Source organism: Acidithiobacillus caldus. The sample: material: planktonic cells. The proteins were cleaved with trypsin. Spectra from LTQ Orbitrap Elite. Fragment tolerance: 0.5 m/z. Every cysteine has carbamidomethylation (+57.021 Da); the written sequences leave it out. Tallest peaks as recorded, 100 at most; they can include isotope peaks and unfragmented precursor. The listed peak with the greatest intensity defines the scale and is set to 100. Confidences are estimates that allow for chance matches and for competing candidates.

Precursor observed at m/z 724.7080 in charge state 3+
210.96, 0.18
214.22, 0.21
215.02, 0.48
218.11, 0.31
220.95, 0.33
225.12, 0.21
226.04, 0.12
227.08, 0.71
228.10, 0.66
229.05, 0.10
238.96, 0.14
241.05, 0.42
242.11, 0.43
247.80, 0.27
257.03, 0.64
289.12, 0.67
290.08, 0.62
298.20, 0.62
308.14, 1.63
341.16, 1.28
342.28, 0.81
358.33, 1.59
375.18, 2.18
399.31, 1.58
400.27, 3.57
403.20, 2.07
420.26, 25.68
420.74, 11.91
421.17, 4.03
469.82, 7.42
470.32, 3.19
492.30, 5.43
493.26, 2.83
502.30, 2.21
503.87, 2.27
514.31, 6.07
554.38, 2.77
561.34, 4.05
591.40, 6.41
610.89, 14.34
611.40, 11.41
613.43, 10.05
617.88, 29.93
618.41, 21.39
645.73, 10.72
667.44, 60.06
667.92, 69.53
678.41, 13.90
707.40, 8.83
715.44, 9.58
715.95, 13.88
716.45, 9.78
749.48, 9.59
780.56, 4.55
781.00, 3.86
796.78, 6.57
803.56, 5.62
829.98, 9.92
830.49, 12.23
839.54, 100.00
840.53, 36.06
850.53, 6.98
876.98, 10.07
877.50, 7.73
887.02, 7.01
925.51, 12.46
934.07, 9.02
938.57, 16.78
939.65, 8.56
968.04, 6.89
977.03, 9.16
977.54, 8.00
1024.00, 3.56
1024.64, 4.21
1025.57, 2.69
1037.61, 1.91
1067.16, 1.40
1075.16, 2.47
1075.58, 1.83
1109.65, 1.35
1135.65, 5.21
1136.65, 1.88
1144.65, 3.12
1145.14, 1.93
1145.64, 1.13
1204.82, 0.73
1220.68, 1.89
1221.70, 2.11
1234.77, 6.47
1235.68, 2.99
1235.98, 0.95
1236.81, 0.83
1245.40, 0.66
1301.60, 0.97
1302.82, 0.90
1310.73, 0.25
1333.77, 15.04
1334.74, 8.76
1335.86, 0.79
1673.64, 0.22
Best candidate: FRYDDDIPLVVPEVNPQR (0.90)
Modified residues: none; Elemental formula: C98H150N26O30; Calculated monoisotopic mass: 2171.1011 Da; Explained intensity: 52%; Species: Acidithiobacillus caldus; Measured neutral mass: 2171.102 Da
Annotated peaks:
- 839.54: y7
- 667.44: b11++
- 840.53: y7 iso1
- 617.88: b10++
- 420.26: y7++
- 938.57: y8
- 1333.77: b11
- 715.95: b12++
- 925.51: b7
- 613.43: y5
- 829.98: b14++
- 1334.74: b11 iso1
- 939.65: y8 iso1
- 469.82: y8++
- 887.02: b15++
- 1234.77: b10
- 514.31: y4
- 1135.65: b9
- 780.56: b13++
- 400.27: y3
- 1235.68: b10 iso1
- 554.38: a4
- 1037.61: y9
- 1136.65: b9 iso1